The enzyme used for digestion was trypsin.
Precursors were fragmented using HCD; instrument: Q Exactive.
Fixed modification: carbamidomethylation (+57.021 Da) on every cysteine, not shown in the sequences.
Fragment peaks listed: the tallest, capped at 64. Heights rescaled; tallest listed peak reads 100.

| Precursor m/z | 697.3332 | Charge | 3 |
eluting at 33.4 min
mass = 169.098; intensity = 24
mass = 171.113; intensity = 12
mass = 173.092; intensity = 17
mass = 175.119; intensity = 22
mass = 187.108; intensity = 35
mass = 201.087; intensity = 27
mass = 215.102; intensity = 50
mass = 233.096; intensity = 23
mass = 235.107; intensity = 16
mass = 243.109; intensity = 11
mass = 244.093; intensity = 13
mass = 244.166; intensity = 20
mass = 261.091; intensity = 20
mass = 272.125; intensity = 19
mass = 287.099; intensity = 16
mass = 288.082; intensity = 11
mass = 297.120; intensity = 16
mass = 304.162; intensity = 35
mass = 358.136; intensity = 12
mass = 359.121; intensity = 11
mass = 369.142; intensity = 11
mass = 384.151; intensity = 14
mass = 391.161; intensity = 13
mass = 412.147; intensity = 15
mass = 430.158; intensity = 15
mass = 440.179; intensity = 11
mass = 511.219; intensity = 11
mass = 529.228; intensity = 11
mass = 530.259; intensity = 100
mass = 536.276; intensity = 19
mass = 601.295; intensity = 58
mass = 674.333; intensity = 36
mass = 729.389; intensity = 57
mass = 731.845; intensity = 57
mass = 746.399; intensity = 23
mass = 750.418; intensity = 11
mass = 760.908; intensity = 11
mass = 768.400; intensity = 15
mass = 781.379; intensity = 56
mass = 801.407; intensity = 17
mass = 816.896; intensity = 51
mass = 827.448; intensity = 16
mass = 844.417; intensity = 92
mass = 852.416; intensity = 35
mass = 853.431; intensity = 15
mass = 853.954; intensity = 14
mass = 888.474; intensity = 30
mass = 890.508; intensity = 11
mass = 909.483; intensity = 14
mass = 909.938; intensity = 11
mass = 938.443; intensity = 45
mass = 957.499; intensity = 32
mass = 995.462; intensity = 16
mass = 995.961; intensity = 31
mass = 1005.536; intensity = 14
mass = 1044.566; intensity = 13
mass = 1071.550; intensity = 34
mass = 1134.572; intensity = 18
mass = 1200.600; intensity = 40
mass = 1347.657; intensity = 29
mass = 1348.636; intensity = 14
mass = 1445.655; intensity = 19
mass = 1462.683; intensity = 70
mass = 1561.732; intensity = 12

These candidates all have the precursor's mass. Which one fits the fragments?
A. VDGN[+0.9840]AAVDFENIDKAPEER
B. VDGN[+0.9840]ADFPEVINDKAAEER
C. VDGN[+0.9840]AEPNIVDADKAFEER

It is A, VDGN[+0.9840]AAVDFENIDKAPEER. Matching the b and y ions to the spectrum gives 24 for A, 9 for B and 9 for C.

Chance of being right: 90%
Alternatives: VDGNAAVDFENIDKAPEER at M+1, 10%
Peak identities for the leading candidate: 175.12 (y1); 304.16 (y2); 530.26 (y4); 601.30 (y5); 729.39 (y6); 844.42 (y7); 957.50 (y8); 1071.55 (y9); 536.28 (y9++); 1200.60 (y10); 1347.66 (y11); 674.33 (y11++); 1462.68 (y12); 731.85 (y12++); 1561.73 (y13); 781.38 (y13++); 816.90 (y14++); 852.42 (y15++); 909.94 (y16++); 938.44 (y17++); 995.96 (y18++); 215.10 (b2); 272.13 (b3); 529.23 (b6); 1445.66 (y12-NH3); 369.14 (b4-H2O); 440.18 (b5-H2O); 511.22 (b6-H2O); 187.11 (a2); 169.10 (AP internal); 171.11 (AV internal); 244.09 (EN internal); 288.08 (DGN[+0.9840] internal); 359.12 (DGN[+0.9840]A internal); 391.16 (FEN internal)